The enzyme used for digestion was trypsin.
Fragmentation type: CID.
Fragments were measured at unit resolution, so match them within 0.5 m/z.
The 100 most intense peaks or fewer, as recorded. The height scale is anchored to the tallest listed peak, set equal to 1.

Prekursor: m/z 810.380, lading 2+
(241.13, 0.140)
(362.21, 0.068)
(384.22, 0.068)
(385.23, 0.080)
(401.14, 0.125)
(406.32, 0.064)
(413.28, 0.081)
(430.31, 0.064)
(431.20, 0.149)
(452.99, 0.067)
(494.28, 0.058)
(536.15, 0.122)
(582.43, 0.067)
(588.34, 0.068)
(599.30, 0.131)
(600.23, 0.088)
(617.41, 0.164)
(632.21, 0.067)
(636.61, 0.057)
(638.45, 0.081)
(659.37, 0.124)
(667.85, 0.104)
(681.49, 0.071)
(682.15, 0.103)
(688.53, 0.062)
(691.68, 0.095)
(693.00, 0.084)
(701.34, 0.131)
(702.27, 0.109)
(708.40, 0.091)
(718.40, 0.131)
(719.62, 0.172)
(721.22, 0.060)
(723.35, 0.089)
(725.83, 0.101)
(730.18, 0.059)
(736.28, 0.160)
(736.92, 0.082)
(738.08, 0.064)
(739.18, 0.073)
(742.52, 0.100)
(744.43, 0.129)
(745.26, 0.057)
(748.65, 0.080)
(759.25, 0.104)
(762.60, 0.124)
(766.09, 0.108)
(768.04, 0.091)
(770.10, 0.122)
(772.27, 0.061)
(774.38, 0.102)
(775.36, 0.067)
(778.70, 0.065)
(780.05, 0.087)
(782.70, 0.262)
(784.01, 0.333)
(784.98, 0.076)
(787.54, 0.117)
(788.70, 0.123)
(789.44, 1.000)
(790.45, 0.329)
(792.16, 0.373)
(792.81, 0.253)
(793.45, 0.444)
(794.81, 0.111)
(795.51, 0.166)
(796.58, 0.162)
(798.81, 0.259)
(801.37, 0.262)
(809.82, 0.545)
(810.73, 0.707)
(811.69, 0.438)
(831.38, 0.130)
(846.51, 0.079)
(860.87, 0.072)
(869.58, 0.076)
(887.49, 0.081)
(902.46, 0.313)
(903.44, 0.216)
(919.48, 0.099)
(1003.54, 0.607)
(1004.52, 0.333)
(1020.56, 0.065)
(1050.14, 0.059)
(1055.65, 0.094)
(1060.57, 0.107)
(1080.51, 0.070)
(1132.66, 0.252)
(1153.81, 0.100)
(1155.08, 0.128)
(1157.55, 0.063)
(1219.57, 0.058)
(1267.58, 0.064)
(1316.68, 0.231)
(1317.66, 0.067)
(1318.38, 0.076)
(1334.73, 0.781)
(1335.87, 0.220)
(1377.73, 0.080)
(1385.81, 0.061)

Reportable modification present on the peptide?
No, none to report.

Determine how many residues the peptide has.
14 residues in total.

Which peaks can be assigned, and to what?
384.22: b3-NH3 | 401.14: b3 | 413.28: y4-H2O | 431.20: y4 | 599.30: b5-H2O | 617.41: b5 | 667.85: y12++ | 718.40: b6 | 789.44: y7 | 790.45: y7 13C | 801.37: prec-H2O++ | 831.38: b7 | 902.46: y8 | 903.44: y8 13C | 1003.54: y9 | 1004.52: y9 13C | 1060.57: b9 | 1132.66: y10 | 1219.57: y11 | 1316.68: y12-H2O | 1334.73: y12 | 1335.87: y12 13C

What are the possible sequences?
WVDSETINDENVAK
Assignment confidence: 99%

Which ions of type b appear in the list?
b3, b5, b6, b7 and b9.

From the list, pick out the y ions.
y4, y7, y8, y9, y10, y11 and y12.

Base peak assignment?
Ion y7 is the peak at m/z 789.44: the last 7 residues (NDENVAK), charge 1+.